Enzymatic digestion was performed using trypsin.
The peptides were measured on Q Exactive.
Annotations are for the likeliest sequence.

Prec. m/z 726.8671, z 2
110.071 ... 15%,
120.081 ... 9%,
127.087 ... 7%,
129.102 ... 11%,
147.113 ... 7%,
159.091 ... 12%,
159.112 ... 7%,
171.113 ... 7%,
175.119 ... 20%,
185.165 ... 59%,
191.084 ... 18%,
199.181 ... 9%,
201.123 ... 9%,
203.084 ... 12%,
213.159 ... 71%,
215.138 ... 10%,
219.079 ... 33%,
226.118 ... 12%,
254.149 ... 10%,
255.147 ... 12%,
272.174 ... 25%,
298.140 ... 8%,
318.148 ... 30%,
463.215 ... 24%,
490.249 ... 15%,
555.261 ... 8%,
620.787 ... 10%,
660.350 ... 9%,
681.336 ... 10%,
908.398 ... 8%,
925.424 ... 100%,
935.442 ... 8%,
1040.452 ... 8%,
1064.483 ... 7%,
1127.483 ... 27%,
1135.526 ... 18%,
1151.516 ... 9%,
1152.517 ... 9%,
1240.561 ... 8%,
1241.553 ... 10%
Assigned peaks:
* 110.071 = immonium H
* 159.091 = immonium W
* 175.119 = y1
* 185.165 = a2
* 201.123 = internal IS
* 213.159 = b2
* 463.215 = y7^2+
* 555.261 = y4
* 620.787 = y10^2+
* 908.398 = y7-NH3
* 925.424 = y7
* 1040.452 = y8
* 1127.483 = y9
* 1240.561 = y10
* 1241.553 = y10 isotope
What it could be:
1. VLISN[Deamidated]PSWENHR (prob. 0.99)
Modified residues: deamidation on N5 | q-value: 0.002 | Precursor neutral mass: 1451.720 Da | Residues whose order the peaks leave open: V1-L2, P6-W8, E9-H11